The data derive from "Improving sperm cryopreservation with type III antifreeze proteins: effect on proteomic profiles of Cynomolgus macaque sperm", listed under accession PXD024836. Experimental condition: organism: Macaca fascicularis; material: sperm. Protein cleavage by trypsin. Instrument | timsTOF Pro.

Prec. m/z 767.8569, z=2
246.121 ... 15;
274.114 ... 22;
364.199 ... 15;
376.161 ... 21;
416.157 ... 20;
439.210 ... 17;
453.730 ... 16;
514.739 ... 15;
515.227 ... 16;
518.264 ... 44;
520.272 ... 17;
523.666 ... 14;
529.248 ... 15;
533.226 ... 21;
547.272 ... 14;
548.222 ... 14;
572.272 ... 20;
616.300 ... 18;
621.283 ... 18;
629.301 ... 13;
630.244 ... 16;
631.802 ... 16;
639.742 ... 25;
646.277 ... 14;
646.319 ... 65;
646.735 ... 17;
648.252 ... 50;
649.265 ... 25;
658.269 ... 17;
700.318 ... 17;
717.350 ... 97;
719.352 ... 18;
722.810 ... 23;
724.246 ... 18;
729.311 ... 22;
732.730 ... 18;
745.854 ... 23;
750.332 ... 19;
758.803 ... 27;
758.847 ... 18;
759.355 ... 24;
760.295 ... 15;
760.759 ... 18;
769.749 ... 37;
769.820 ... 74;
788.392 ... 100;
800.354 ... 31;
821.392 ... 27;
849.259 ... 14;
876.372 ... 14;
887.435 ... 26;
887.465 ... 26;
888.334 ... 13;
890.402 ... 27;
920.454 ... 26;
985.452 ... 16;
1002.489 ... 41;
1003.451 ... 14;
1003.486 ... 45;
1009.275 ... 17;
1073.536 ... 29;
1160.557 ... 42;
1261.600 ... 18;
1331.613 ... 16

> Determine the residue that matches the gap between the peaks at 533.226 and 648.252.
Subtraction gives 115.026, which matches the residue mass of aspartate (D) (115.027).

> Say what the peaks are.
- 518.264: y4
- 646.319: y5
- 717.350: y6
- 788.392: y7
- 887.465: y8
- 1002.489: y9
- 1073.536: y10
- 1160.557: y11
- 1261.600: y12
- 274.114: b2
- 533.226: b5
- 648.252: b6
- 629.301: y5-NH3
- 700.318: y6-NH3
- 985.452: y9-NH3
- 572.272: y11-NH3++
- 515.227: b5-H2O
- 630.244: b6-H2O
- 729.311: b7-H2O
- 800.354: b8-H2O
- 246.121: a2
- 758.847: parent-H2O++
- 759.355: parent-NH3++
- 1003.486: y9 M+1

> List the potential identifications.
- SWTSADVAAQNTQR, 0.99

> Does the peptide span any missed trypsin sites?
Count: 0.

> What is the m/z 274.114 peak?
You are looking at b2 at m/z 274.114, which corresponds to the first 2 residues (SW), charge 1+.

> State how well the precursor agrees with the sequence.
By calculation the m/z is 767.8659, which means an error of -11.7 ppm.

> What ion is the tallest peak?
The signal at m/z 788.392 corresponds to y7, namely the last 7 residues (AAQNTQR), charge 1+.